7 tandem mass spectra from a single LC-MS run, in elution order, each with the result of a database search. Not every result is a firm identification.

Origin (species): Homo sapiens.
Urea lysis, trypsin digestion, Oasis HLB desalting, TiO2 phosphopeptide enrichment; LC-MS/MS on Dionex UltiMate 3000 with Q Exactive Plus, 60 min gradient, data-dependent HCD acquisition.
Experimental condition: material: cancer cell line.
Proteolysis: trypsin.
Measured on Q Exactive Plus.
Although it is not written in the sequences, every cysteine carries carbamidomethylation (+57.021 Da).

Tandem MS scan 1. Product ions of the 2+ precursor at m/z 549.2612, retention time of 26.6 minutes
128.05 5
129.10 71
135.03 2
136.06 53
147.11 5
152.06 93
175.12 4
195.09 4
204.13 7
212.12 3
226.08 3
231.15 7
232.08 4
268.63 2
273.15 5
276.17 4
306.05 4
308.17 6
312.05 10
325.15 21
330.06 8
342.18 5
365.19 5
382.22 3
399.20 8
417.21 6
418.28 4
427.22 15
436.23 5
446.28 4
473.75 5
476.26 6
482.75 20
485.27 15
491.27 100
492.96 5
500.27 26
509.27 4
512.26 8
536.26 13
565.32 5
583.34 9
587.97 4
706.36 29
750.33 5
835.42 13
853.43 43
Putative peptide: KFGLHGS[Phospho]SGK
Confidence: probable, 85%
Modifications: phosphorylation on S7; Neutral mass: 1096.508 Da
Explained peaks:
y1-H2O 129.10
y1 147.11
y2 204.13
y3-H2O 273.15
b2 276.17
y5-H3PO4 417.21
a4 418.28
b9-H3PO4++ 427.22
y9-H3PO4++ 436.23
b4 446.28
parent-H3PO4++ 500.27
b5-H2O 565.32
b5 583.34
b9-H3PO4 853.43

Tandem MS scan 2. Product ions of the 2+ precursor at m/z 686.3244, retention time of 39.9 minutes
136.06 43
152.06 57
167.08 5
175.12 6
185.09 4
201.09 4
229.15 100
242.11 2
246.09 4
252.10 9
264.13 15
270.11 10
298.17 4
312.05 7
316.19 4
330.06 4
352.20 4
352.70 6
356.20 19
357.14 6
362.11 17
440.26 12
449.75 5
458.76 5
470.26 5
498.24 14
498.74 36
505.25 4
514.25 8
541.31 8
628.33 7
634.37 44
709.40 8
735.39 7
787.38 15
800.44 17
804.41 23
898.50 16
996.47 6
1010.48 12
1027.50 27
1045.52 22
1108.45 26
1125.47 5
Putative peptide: QARPGPQS[Phospho]PGSPL
Confidence: probable, 85%
Modifications: phosphorylation on S8; Neutral mass: 1370.634 Da
Explained peaks:
y2 229.15
int(PGS) 242.11
y3-H2O 298.17
y3 316.19
b3 356.20
y5 470.26
b7 735.39
b8-H3PO4 804.41
b11-H3PO4 1045.52

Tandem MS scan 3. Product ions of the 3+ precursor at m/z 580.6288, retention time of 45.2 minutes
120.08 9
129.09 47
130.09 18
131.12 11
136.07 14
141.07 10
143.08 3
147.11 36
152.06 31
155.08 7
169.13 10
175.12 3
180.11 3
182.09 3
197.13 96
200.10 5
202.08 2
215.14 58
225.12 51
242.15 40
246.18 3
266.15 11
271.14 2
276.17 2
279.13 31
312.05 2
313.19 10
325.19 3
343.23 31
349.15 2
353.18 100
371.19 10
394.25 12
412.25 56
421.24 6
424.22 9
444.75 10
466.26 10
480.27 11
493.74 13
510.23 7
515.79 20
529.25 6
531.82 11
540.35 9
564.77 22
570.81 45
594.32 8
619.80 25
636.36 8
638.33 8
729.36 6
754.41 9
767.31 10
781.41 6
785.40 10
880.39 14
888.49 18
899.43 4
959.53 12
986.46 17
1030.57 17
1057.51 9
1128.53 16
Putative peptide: no reliable match
Neutral mass: 1738.865 Da

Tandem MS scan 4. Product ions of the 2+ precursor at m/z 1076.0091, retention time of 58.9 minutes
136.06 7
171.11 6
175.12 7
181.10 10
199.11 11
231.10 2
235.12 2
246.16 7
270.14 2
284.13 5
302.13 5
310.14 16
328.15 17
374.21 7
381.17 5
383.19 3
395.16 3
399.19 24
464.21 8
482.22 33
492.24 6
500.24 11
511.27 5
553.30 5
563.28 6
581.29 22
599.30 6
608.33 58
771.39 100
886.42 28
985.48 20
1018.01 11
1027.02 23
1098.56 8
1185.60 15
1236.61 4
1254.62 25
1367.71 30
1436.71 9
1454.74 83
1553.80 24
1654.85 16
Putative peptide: PTEATVSLS[Phospho]SLVDYPHQAR
Confidence: probable, 95%
Modifications: phosphorylation on S9; Protein's organism: Homo sapiens; Neutral mass: 2150.004 Da
Explained peaks:
a2 171.11
y1 175.12
b2-H2O 181.10
b2 199.11
int(TE) 231.10
int(PH) 235.12
y2 246.16
int(TEA-H2O) 284.13
int(TEA) 302.13
b3-H2O 310.14
b3 328.15
y3 374.21
b4-H2O 381.17
b4 399.19
b5-H2O 482.22
b5 500.24
y4 511.27
b6-H2O 581.29
b6 599.30
y5 608.33
y6 771.39
y7 886.42
y8 985.48
parent-H3PO4++ 1027.02
y9 1098.56
y10 1185.60
y11-H3PO4 1254.62
y12-H3PO4 1367.71
y13-H3PO4 1454.74
y14-H3PO4 1553.80
y15-H3PO4 1654.85

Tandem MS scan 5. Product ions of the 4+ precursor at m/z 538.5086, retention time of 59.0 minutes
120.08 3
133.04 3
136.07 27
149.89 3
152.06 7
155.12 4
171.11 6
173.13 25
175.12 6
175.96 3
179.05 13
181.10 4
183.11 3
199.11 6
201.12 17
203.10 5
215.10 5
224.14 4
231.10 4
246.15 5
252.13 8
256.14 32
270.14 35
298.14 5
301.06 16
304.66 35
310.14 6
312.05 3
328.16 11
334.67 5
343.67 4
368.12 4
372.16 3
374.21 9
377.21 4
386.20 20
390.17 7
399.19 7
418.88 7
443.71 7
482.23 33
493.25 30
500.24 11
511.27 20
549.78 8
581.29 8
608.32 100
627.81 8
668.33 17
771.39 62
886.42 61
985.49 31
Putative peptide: PTEATVSLS[Phospho]SLVDYPHQAR
Confidence: uncertain, 60%
Lower-ranked matches: PTEATVSLSS[Phospho]LVDYPHQAR, outside chance, 20%; PTEATVS[Phospho]LSSLVDYPHQAR, outside chance, 15%
Too few site-determining ions to place the modification firmly.
Protein's organism: Homo sapiens; Neutral mass: 2150.005 Da
Explained peaks, assuming the first:
immonium Y 136.07
a2 171.11
int(TV-CO) 173.13
y1 175.12
b2-H2O 181.10
int(TV-H2O) 183.11
b2 199.11
int(TV) 201.12
int(TE-CO) 203.10
int(VD) 215.10
int(TE) 231.10
y2 246.15
y4++ 256.14
y5++ 304.66
b3-H2O 310.14
int(SLS[Phospho]) 368.12
y3 374.21
y6++ 386.20
b4 399.19
y7++ 443.71
b5-H2O 482.23
y8++ 493.25
b5 500.24
y4 511.27
y9++ 549.78
b6-H2O 581.29
y5 608.32
y11-H3PO4++ 627.81
b7-H2O 668.33
y6 771.39
y7 886.42
y8 985.49

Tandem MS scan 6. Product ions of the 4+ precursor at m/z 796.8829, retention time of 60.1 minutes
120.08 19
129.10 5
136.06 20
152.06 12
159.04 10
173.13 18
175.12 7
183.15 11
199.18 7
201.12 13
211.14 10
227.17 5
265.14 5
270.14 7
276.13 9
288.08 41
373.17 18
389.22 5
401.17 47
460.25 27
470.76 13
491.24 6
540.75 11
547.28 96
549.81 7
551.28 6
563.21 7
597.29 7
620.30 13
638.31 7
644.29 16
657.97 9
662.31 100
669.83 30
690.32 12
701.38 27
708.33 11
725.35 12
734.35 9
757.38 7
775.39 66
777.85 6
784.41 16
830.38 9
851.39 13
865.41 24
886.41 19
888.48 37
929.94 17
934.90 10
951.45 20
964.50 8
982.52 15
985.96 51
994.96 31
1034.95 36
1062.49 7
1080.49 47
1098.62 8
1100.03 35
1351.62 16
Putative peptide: SLS[Phospho]FSGFPSGHHQPPGGLESPLLLDSPTSR
Confidence: uncertain, 40%
Lower-ranked matches: SLSFS[Phospho]GFPSGHHQPPGGLESPLLLDSPTSR, outside chance, 30%; SLSFSGFPS[Phospho]GHHQPPGGLESPLLLDSPTSR, outside chance, 15%
Too few site-determining ions to place the modification firmly.
Protein's organism: Homo sapiens; Neutral mass: 3183.502 Da
Explained peaks, assuming the first:
immonium F 120.08
a2 173.13
y1 175.12
int(PL-CO) 183.15
int(LL-CO) 199.18
b2 201.12
int(PL) 211.14
int(LL) 227.17
y5-H2O++ 265.14
b3-H3PO4 270.14
int(SPTS) 373.17
int(DSPT) 401.17
y4 460.25
y5 547.28
y10++ 549.81
int(PPGGLE) 551.28
y6-H2O 644.29
y6 662.31
b7-H3PO4 708.33
y7-H2O 757.38
y7 775.39
b17-H3PO4++ 830.38
y8 888.48
b19-H3PO4++ 951.45
b20-H3PO4++ 994.96
b20-H2O++ 1034.95
y10 1098.62
b22-H3PO4++ 1100.03
b13-H3PO4 1351.62

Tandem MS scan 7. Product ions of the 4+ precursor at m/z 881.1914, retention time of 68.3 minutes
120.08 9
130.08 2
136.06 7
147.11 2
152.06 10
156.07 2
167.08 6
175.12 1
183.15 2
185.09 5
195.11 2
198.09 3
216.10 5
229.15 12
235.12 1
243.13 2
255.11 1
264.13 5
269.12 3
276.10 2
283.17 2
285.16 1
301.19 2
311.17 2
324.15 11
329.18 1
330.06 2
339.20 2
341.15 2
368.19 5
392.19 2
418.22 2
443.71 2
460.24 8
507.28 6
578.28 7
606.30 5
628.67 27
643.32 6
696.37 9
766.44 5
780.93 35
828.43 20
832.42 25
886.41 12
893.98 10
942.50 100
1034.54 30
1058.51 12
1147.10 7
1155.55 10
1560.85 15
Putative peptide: GGTLGGGTLGPPS[Phospho]PPGAPSPPEPGGEIELVFRPHPL
Confidence: favoured, 75%
Lower-ranked matches: GGTLGGGT[Phospho]LGPPSPPGAPSPPEPGGEIELVFRPHPL, outside chance, 15%
Too few site-determining ions to place the modification firmly.
Protein's organism: Homo sapiens; Neutral mass: 3520.736 Da
Explained peaks, assuming the first:
immonium F 120.08
int(PS-H2O) 167.08
int(PS) 185.09
int(PP) 195.11
b3-H2O 198.09
b3 216.10
y2 229.15
int(PH) 235.12
int(EI) 243.13
int(LGGG) 285.16
a4 301.19
b4-H2O 311.17
int(PPE) 324.15
b4 329.18
int(EPGG) 341.15
b5-H2O 368.19
y17+++ 628.67
b9-H2O 696.37
y6 766.44
y14++ 780.93
y16++ 893.98
y17++ 942.50
y19++ 1034.54
y22++ 1147.10
y14 1560.85